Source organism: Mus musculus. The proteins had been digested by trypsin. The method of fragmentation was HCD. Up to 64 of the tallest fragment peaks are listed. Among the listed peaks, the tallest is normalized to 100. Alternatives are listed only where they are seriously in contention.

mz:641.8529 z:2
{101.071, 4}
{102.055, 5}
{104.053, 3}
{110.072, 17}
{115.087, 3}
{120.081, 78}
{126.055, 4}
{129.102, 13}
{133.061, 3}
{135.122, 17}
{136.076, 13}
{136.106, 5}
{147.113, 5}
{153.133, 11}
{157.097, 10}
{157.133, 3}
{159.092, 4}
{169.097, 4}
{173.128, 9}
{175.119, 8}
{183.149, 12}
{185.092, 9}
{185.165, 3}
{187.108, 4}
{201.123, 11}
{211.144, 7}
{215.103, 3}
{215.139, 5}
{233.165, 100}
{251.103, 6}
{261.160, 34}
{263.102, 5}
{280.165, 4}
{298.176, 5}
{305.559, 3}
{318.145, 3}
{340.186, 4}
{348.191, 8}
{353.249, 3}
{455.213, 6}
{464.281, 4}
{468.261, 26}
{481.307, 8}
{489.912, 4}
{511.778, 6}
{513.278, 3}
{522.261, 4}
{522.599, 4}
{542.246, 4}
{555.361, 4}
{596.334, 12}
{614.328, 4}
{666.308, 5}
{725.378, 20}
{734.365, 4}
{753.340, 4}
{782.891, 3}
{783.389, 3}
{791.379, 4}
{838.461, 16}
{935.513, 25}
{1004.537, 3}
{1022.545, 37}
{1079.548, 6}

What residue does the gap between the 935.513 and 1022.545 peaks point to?
With a residue mass of 87.032, serine (S) matches the gap of 87.032.

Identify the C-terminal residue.
It is lysine (K).

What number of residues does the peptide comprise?
A total of 11 residues.

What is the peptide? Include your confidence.
- FISPLEDQTVK(+6.02) - 0.99

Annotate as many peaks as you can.
101.071 imm Q | 102.055 imm E | 120.081 imm F | 135.122 y1-H2O+ | 136.106 y1-NH3+ | 153.133 y1+ | 157.097 internal SP-CO | 173.128 internal IS-CO | 183.149 internal PL-CO | 185.092 internal SP | 201.123 internal IS | 211.144 internal PL | 233.165 a2+ | 261.160 b2+ | 280.165 internal ISP-H2O | 298.176 internal ISP | 340.186 internal PLE | 348.191 b3+ | 353.249 y3+ | 455.213 internal PLED | 464.281 y4-NH3+ | 468.261 y8++ | 481.307 y4+ | 511.778 y9++ | 596.334 y5+ | 725.378 y6+ | 838.461 y7+ | 935.513 y8+ | 1004.537 y9-H2O+ | 1022.545 y9+

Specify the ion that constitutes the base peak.
The peak at m/z 233.165 is a2+: the first 2 residues (FI), charge 1+, minus CO.